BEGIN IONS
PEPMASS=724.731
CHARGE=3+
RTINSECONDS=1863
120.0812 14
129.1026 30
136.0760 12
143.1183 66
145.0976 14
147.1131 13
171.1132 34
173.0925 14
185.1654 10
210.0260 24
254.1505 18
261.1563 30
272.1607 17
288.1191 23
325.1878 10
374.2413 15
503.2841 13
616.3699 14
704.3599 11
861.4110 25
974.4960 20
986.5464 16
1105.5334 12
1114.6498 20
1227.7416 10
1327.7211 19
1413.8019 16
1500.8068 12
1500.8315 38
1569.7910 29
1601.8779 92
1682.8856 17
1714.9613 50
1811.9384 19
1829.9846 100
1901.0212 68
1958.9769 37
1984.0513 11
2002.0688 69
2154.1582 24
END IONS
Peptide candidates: {"GLTADLTSGEIKEQILEINK": "confident"}
Theoretical neutral mass: 2171.1685 Da
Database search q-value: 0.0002
Protein: Proteasome (Prosome, macropain) 26S subunit, non ATPase, 32, putative (ACA1_369190, L8GZ19)
Organism: Acanthamoeba castellanii
Measured neutral mass: 2171.171 Da
Order not shown by the fragments: G1-L2, G9-E10, E13-I15
Peak labels: y1 147.1131, y2 261.1563, y3 374.2413, y4 503.2841, y5 616.3699, y8 986.5464, y9 1114.6498, y10 1227.7416, y12 1413.8019, y13 1500.8315, y14 1601.8779, y15 1714.9613, y16 1829.9846, y17 1901.0212, y18 2002.0688, b2 171.1132, b3 272.1607, y1-H2O 129.1026, y18-H2O 1984.0513, b3-H2O 254.1505, b4-H2O 325.1878, a2 143.1183, internal TA-CO 145.0976, internal TA 173.0925, internal TAD 288.1191

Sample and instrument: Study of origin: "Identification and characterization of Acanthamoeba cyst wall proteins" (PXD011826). Taxon: Acanthamoeba castellanii str. Neff. The sample: strain: Neff; material: purified mature cyst walls. Proteolytic enzyme: trypsin.